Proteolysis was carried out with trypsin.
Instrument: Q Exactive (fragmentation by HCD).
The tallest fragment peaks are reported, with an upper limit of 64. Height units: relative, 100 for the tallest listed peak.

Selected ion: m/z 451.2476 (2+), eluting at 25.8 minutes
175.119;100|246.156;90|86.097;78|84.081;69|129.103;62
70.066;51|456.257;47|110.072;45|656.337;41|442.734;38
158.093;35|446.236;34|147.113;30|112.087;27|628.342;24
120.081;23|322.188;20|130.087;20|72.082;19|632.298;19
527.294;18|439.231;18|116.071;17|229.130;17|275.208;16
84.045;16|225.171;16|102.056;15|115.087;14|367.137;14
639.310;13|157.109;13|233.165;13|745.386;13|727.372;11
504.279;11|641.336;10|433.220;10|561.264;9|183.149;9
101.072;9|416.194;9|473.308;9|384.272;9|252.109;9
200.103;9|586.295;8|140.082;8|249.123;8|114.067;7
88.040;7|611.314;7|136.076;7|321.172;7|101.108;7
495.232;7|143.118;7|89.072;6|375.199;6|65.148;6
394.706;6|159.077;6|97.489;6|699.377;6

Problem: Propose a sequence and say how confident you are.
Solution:
  RLADAEAR (confident)

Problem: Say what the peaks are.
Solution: 175.12 y1+, 246.16 y2+, 375.20 y3+, 446.24 y4+, 561.26 y5+, 632.30 y6+, 745.39 y7+, 456.26 b4+, 527.29 b5+, 656.34 b6+, 727.37 b7+, 157.11 y1-H2O+, 158.09 y1-NH3+, 229.13 y2-NH3+, 439.23 b4-NH3+, 639.31 b6-NH3+, 628.34 a6+, 699.38 a7+, 442.73 parent-NH3++, 84.05 Imm-E-H2O, 86.10 Imm-L/I, 88.04 Imm-D, 102.06 Imm-E, 112.09 Imm-R-NH3

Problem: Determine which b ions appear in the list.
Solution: b4, b5, b6 and b7.

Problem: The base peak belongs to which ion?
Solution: m/z 175.119 = y1+; the last residue (R), charge 1+.